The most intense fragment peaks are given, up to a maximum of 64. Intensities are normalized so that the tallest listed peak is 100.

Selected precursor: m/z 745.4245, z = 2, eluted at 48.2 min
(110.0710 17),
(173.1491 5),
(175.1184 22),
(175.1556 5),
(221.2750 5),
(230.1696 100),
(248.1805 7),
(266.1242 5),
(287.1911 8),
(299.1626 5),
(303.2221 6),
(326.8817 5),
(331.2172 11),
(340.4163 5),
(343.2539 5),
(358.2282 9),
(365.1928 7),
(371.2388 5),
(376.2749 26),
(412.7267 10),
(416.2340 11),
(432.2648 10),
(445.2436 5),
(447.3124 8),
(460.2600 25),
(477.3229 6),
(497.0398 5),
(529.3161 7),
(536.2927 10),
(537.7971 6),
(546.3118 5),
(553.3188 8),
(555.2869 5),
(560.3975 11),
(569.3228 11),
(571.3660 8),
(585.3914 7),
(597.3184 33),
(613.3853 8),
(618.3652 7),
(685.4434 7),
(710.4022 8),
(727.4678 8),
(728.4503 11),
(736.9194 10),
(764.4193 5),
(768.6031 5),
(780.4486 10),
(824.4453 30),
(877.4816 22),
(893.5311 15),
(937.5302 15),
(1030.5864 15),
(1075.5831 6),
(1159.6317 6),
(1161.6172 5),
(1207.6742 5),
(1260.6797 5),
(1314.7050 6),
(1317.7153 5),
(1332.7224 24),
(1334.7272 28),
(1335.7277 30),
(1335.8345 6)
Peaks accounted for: imm(H) at 110.07 | y1 at 175.12 | cleaved tag at 230.17 | a1 at 303.22 | b1 at 331.22 | int. HIN at 365.19 | b5++ at 412.73 | a2 at 432.26 | b2 at 460.26 | y4-NH3 at 536.29 | b7++ at 537.80 | y4 at 553.32 | a3 at 569.32 | b3 at 597.32 | b4 at 710.40 | y6 at 780.45 | b5 at 824.45 | y7 at 893.53 | b6 at 937.53 | y8 at 1030.59 | y9 at 1159.63
Matches:
1. (+229.16)-TEHINIHQLR, almost certain
PTMs: a TMT 6/10/11-plex tag on the N-terminus
Intensity explained: 50%
Observed mass: 1488.834 Da
Residues the ladder does not order: Q8-L9

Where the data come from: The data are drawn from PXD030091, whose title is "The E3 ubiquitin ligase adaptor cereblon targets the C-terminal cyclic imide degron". Species in the dataset: Homo sapiens and Bos taurus. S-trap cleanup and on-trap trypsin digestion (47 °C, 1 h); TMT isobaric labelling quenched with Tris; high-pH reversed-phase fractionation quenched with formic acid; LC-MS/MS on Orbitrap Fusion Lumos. Sample details: strain: MM.1S; material: cells. The digesting enzyme was trypsin. Precursors were fragmented using HCD; instrument: Orbitrap Fusion Lumos.